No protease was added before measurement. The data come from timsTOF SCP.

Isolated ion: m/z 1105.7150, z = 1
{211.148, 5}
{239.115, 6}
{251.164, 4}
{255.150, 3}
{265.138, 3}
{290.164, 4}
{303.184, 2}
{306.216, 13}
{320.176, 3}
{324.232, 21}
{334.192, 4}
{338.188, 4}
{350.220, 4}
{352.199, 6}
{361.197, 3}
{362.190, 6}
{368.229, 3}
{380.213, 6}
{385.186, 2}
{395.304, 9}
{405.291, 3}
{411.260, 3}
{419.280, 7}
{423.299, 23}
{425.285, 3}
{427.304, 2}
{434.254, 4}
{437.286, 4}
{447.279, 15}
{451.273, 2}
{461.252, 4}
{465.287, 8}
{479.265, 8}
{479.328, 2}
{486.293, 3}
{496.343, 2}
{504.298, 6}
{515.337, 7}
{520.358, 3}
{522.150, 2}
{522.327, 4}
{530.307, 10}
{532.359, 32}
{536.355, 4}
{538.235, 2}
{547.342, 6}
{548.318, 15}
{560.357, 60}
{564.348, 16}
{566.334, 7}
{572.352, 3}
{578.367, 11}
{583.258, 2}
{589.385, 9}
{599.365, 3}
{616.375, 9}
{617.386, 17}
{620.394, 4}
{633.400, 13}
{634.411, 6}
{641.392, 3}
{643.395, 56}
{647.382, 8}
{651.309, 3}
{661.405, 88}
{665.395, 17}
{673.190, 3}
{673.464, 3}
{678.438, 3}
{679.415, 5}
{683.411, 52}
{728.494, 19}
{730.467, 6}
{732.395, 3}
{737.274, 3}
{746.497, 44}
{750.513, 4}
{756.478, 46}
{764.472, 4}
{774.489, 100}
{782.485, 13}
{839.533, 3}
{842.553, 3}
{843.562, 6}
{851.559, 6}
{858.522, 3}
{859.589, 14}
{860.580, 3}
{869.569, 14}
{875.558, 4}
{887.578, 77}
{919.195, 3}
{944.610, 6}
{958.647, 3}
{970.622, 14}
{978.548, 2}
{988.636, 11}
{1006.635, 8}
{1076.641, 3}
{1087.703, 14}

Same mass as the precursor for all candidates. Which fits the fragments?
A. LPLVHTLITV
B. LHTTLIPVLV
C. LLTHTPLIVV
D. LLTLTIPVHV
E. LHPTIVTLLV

Choose A, LPLVHTLITV.

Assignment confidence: 99%
Labelled peaks:
- 211.148: b2
- 239.115: internal HT
- 320.176: internal VHT-H2O
- 324.232: b3
- 334.192: internal HTL-H2O
- 338.188: internal VHT
- 350.220: internal LVH
- 352.199: internal HTL
- 395.304: a4
- 423.299: b4
- 447.279: internal PLVH
- 451.273: internal LVHT
- 465.287: internal HTLI
- 532.359: a5
- 548.318: internal PLVHT
- 560.357: b5
- 643.395: b6-H2O
- 661.405: b6
- 665.395: y6-H2O
- 683.411: y6
- 746.497: a7
- 756.478: b7-H2O
- 764.472: y7-H2O
- 774.489: b7
- 782.485: y7
- 859.589: a8
- 860.580: a8 iso1
- 869.569: b8-H2O
- 887.578: b8
- 970.622: b9-H2O
- 988.636: b9
- 1087.703: precursor-H2O